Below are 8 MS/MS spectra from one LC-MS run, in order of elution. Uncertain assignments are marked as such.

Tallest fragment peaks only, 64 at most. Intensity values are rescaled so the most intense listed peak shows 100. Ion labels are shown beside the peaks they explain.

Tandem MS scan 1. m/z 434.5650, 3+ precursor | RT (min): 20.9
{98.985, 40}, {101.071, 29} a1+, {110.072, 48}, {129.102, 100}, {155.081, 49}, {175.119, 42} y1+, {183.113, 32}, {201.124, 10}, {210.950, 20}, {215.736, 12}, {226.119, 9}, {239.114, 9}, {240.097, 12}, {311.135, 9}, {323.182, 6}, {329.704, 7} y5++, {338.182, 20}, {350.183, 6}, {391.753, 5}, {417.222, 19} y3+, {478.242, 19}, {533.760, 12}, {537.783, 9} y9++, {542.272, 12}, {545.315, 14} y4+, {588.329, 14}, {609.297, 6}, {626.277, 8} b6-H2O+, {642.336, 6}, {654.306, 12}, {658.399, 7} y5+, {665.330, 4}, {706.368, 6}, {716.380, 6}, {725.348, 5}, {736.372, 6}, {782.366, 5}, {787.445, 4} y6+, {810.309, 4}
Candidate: QVESAELKNQR 99%
Precursor error: -0.3 ppm | Intensity explained: 21% | From protein: Mitotic spindle assembly checkpoint protein MAD1 (Mad1l1, Q9WTX8) | Protein positions: 606-616 | Organism: Mus musculus | Precursor neutral mass: 1300.673 Da | Order not shown by the fragments: Q1-V2, E3-A5, N9-Q10

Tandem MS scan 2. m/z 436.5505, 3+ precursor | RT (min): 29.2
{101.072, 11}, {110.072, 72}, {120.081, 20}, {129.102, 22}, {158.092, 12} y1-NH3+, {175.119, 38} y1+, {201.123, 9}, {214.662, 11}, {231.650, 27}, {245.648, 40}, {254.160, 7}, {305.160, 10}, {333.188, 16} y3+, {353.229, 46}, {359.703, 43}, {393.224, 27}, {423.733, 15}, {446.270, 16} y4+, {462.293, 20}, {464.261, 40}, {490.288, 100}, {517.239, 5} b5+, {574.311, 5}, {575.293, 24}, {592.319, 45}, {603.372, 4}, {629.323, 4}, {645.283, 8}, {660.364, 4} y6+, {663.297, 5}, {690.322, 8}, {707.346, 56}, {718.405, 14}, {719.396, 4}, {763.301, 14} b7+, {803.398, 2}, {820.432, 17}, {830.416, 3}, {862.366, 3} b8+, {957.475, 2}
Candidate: ERSGSMDVISAR 90%
Precursor error: -0.2 ppm | Intensity explained: 13% | From protein: Protein Shroom3 (Shroom3, Q9QXN0) | Protein positions: 281-292 | Organism: Mus musculus | Precursor neutral mass: 1306.630 Da | Order not shown by the fragments: E1-S5, S10-A11
Likely also present: RPVHLDQAAFR/3 at m/z 437.24, with 254.160 [b2+], 353.229 [b3+], 393.224 [y3+], 464.261 [y4+], 490.288 [b4+], 592.319 [y5+], 603.372 [b5+], 707.346 [y6+], 820.432 [y7+]

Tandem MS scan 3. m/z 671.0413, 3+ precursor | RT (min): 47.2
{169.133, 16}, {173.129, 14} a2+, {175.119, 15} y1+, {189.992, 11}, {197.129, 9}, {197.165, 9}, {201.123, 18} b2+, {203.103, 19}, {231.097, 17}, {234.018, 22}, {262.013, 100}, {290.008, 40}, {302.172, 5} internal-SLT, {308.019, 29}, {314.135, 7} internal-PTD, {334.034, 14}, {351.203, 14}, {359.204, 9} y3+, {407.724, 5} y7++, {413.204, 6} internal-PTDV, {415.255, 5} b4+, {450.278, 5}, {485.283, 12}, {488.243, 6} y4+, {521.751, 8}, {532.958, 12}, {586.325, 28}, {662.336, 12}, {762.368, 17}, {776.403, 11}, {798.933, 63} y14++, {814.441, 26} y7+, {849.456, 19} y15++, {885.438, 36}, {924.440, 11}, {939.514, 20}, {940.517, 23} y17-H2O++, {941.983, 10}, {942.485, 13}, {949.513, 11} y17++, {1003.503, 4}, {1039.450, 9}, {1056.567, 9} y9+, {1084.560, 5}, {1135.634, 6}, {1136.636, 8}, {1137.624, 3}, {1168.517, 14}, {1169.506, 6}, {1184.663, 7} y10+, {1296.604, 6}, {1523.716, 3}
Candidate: LSLTPTDVKELPTKEPSR 99%
Precursor error: +1.2 ppm | Intensity explained: 30% | From protein: Ataxin-2-like protein (Atxn2l, Q7TQH0) | Protein positions: 502-519 | Organism: Mus musculus | Precursor neutral mass: 2010.102 Da | Order not shown by the fragments: P5-V8, E10-L11, P12-K14, P16-S17

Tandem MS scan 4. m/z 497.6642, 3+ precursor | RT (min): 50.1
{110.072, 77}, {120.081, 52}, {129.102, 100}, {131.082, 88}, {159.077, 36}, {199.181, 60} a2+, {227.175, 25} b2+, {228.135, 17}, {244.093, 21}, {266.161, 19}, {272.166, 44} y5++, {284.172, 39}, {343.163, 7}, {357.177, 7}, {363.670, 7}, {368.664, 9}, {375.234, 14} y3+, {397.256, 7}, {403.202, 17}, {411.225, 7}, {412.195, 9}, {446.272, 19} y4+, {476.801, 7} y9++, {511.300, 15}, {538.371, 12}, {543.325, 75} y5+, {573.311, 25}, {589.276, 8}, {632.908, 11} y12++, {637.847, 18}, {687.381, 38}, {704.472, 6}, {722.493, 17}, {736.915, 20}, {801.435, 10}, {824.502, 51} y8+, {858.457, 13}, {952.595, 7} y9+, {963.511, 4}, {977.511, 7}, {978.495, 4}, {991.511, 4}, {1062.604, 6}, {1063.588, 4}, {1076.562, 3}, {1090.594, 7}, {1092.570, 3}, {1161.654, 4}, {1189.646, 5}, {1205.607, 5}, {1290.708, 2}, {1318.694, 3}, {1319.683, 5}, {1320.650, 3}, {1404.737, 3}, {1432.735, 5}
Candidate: LLALKKPALPALSR 90%
Precursor error: -0.0 ppm | Intensity explained: 29% | From protein: Mitochondrial fission regulator 1-like (Mtfr1l, Q9CWE0) | Protein positions: 111-124 | Organism: Mus musculus | Precursor neutral mass: 1489.971 Da | Order not shown by the fragments: A3-K5, P7-L9, L12-R14

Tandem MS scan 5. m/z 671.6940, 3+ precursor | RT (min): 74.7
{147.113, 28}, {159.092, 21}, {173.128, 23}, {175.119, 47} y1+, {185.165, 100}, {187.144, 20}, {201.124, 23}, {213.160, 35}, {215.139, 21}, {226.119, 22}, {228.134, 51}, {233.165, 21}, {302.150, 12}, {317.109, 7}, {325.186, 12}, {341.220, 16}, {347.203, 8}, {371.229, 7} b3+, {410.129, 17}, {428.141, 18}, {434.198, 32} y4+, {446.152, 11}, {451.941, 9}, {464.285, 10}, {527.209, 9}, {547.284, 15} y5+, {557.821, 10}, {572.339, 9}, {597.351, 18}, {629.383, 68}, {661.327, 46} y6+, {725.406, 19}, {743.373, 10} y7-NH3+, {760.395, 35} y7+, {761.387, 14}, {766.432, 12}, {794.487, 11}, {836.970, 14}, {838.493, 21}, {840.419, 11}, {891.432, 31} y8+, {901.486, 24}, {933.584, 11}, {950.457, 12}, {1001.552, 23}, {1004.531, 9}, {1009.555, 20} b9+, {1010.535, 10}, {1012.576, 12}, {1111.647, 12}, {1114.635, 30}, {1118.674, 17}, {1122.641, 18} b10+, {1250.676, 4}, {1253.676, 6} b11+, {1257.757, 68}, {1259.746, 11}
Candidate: LKELPVEEALMVNLGSDR 90%
Precursor error: -0.5 ppm | Intensity explained: 22% | From protein: DENN domain-containing protein 2B (Dennd2b, Q924W7) | Protein positions: 956-973 | Organism: Mus musculus | Precursor neutral mass: 2012.060 Da | Order not shown by the fragments: L1-E3, L4-A9, G15-D17

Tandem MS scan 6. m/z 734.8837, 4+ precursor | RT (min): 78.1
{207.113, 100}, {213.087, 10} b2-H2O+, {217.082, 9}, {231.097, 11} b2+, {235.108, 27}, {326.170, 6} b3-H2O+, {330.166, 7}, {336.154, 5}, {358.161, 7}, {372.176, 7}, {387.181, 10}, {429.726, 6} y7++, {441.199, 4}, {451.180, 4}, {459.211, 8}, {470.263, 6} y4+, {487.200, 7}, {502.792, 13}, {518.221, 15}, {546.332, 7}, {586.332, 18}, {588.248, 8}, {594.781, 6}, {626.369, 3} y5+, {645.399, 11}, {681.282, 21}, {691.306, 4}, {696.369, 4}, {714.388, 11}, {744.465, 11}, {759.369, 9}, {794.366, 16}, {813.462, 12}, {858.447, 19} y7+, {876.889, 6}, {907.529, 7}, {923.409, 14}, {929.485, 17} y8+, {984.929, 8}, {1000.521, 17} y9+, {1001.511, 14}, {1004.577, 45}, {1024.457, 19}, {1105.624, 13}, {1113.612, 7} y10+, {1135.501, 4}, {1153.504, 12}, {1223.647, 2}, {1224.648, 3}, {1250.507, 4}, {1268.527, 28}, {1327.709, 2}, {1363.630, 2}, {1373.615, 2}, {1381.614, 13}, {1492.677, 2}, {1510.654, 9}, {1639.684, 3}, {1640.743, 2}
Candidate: ETLQELYKEFKGDEILAATMRPPEK 90%
Precursor error: +1.9 ppm | Intensity explained: 15% | From protein: RING-type E3 ubiquitin-protein ligase PPIL2 (Ppil2, Q9D787) | Protein positions: 206-230 | Organism: Mus musculus | Precursor neutral mass: 2935.506 Da | Order not shown by the fragments: E1-T2, L3-I15, T19-M20, P22-K25
Likely also present: SFTDLEELDETELYMCHK/3 at m/z 734.99, with 235.108 [b2+], 336.154 [b3+], 387.181 [y3+], 451.180 [b4+], 518.221 [y4+], 681.282 [y5+], 794.366 [y6+], 923.409 [y7+], 1024.457 [y8+], 1153.504 [y9+], 1268.527 [y10+], 1381.614 [y11+], 1510.654 [y12+], 1639.684 [y13+]

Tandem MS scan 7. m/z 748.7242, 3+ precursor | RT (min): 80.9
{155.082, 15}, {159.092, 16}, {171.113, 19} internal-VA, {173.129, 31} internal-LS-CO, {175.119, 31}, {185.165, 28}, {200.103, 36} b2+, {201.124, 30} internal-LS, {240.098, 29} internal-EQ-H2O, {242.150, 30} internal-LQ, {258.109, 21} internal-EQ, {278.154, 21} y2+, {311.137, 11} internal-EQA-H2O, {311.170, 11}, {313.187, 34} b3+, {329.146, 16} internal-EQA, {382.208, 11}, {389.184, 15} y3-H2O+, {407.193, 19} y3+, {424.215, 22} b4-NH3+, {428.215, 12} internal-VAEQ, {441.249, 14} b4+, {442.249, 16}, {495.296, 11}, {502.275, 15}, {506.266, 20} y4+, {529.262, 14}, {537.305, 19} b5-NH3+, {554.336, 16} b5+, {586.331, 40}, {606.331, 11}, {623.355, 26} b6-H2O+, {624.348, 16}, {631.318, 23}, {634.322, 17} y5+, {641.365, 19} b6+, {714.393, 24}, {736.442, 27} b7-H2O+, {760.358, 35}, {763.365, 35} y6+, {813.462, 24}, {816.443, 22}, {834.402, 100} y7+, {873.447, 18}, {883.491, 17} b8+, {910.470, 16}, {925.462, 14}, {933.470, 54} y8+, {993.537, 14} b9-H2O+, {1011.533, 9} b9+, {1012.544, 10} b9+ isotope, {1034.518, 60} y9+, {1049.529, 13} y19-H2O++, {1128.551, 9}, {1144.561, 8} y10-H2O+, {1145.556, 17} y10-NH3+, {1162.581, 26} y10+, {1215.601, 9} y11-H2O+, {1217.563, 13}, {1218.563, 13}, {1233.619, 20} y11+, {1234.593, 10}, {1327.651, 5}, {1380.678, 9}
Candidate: QALQLSIEQAQTVAEQVEMK 98%
Precursor error: +1.8 ppm | Intensity explained: 66% | From protein: E3 ubiquitin-protein ligase TRIM71 (Trim71, Q1PSW8) | Protein positions: 324-343 | Organism: Mus musculus | Precursor neutral mass: 2243.151 Da | Order not shown by the fragments: Q1-A2, I7-E8, M19-K20

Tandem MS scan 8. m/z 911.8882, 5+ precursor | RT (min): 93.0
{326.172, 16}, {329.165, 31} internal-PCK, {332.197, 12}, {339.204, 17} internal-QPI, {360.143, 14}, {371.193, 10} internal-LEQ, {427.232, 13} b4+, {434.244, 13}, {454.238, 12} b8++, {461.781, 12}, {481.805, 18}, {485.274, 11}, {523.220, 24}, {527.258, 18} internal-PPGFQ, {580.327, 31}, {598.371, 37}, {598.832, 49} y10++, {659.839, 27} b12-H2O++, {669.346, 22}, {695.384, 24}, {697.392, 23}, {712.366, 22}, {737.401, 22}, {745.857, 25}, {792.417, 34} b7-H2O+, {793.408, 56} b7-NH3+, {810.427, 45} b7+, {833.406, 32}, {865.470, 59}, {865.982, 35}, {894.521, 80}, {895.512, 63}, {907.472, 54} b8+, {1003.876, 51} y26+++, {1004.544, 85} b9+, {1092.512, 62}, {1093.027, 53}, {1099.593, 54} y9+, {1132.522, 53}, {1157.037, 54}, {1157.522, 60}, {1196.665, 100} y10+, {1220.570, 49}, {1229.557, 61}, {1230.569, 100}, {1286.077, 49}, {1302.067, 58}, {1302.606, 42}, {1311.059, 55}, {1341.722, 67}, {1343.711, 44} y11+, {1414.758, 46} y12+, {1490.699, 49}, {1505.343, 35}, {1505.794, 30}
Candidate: QANLVHFPPGFQPIPCKPLFFDLALNHVAFPPLEDKLEQK 60%
Precursor neutral mass: 4554.405 Da

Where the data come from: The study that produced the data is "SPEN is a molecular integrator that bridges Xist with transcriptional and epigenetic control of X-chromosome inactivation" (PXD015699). Sample organism: Mus musculus. Sample conditions: material: nuclear extract; extract: GFP-trap immunoprecipitate. The peptides result from digestion with trypsin. Spectra were acquired by HCD fragmentation; the instrument was Q Exactive HF-X.